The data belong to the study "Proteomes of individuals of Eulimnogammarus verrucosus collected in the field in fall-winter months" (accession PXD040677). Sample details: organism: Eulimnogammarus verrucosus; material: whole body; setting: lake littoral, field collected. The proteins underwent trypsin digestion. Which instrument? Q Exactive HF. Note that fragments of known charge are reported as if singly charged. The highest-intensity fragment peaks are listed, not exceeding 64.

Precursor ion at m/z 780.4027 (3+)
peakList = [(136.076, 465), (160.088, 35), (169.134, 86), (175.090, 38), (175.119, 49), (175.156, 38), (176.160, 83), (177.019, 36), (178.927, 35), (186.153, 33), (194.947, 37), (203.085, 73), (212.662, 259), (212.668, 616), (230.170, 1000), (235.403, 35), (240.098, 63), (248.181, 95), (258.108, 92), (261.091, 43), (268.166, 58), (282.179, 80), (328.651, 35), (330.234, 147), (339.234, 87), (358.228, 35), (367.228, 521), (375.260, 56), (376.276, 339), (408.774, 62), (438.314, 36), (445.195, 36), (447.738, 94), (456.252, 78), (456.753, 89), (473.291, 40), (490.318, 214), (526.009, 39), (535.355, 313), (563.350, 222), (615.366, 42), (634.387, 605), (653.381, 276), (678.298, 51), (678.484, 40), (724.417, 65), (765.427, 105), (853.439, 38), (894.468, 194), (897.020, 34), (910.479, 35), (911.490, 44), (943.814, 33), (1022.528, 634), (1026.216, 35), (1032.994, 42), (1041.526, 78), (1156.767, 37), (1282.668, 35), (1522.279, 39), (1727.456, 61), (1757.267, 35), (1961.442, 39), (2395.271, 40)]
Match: (+229.16)-HPVAMEQYLMEGAYNK(+229.16)
Conf.: 99%
Elemental formula: C99[13C]8H165N23[15N]2O29S2; Matched intensity: 68%; Bonds covered: 12 of 15; Precursor neutral mass: 2338.186 Da; Order not shown by the fragments: P2-V3, Y8-L9, E11-G12
Marked peaks: 376.28 (y1+); 490.32 (y2+); 653.38 (y3+); 724.42 (y4+); 910.48 (y6+); 1041.53 (y7+); 367.23 (b1+); 563.35 (b3+); 282.18 (b3++); 634.39 (b4+); 765.43 (b5+); 894.47 (b6+); 447.74 (b6++); 1022.53 (b7+); 473.29 (y2-NH3+); 339.23 (a1+); 535.36 (a3+); 175.09 (internal AM-CO); 203.09 (internal AM); 240.10 (internal EQ-H2O); 258.11 (internal EQ); 261.09 (internal ME); 268.17 (internal PVA); 136.08 (imm Y); 230.17 (intact tag)